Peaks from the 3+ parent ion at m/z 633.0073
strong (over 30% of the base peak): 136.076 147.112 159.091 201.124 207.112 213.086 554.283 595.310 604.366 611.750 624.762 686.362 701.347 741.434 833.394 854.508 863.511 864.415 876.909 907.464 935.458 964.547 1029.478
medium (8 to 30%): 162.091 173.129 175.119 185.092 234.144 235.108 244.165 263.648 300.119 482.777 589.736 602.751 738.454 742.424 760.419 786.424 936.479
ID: LPDSLTTWEIHGLSLSK
P(correct): 90%
Elemental formula: C86H137N21O27
Calculated mass: 1895.9993 Da
Mass error: +0.4 ppm
Matched intensity: 21%
Termini: one end was not made by the enzyme
Residues the ladder does not order: P2-D3, S4-L5, T6-E9, I10-H11, G12-L15
Interpreted peaks: 147.11 -> y1, 159.09 -> Imm-W, 234.14 -> y2, 300.12 -> int. PDS, 595.31 -> y16^3+, 604.37 -> y6, 686.36 -> y12^2+, 786.42 -> y14^2+, 854.51 -> y8

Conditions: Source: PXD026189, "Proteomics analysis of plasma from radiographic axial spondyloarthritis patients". The sample material stems from Homo sapiens. Recorded for this sample: material: depleted plasma; time: baseline; treatment: none (pre-treatment); clinical group: axial spondyloarthritis, non-responder. The sample was digested using trypsin. The spectra were recorded on Q Exactive HF.